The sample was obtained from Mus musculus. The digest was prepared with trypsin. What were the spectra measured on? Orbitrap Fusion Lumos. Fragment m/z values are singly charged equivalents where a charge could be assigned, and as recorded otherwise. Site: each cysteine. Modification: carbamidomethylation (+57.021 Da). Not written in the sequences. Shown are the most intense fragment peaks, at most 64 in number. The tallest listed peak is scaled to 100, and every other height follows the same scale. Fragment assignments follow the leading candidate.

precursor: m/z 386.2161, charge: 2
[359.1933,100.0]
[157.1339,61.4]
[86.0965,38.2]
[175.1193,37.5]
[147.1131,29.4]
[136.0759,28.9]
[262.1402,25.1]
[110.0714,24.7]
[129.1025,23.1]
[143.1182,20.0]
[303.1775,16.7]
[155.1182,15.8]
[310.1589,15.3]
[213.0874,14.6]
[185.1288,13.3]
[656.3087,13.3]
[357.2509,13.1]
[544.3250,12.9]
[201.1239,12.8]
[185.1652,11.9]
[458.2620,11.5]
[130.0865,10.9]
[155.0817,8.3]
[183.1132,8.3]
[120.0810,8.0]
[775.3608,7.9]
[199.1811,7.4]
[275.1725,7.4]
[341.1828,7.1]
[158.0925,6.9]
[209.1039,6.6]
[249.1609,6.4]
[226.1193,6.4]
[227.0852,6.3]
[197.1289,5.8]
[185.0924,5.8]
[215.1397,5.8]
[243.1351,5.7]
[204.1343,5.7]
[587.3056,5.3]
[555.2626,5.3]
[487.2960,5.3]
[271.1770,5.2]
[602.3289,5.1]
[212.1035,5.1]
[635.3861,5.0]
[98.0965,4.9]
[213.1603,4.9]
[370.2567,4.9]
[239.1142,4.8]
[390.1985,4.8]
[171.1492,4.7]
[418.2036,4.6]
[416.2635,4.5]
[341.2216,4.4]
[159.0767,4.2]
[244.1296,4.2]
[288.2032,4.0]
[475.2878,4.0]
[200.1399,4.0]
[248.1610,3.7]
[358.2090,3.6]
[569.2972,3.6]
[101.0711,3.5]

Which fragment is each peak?
86.10 L/I immonium | 129.10 y1-H2O | 130.09 y1-NH3 | 147.11 y1 | 157.13 a2 | 185.13 b2 | 244.13 y2-H2O | 262.14 y2 | 341.18 y3-H2O | 359.19 y3 | 458.26 y4 | 569.30 y5-H2O | 587.31 y5

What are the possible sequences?
1. ALEVPDK | high, 98%

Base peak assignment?
What appears at m/z 359.1933 is y3, namely the last 3 residues (PDK), charge 1+.